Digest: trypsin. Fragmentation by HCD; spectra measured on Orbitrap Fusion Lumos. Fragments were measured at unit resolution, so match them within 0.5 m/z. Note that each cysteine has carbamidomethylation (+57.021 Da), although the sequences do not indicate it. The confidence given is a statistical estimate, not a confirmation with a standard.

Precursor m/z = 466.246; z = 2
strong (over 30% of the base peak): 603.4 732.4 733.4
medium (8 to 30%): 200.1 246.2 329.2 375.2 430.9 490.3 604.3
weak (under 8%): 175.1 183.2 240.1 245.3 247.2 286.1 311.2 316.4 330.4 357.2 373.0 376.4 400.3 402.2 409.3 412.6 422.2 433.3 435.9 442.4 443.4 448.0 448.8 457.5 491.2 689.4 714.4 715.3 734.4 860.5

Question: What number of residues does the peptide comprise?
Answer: The peptide is 8 residues long.

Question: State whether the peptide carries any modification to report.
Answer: No modifications to list.

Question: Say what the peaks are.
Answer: y6 = 732.4, y6 iso1 = 733.4, y5 = 603.4, y7^2 = 430.9, b2 = 200.1, y4 = 490.3, y5 iso1 = 604.3, y3 = 375.2, y2 = 246.2, b3 = 329.2, y6-H2O = 714.4, b2-NH3 = 183.2, y3 iso1 = 376.4, y4 iso1 = 491.2, y1 = 175.1, b4 = 442.4, y3-H2O = 357.2, b3-H2O = 311.2, y7 = 860.5

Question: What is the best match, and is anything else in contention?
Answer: {"AKEIDEAR": "99%"}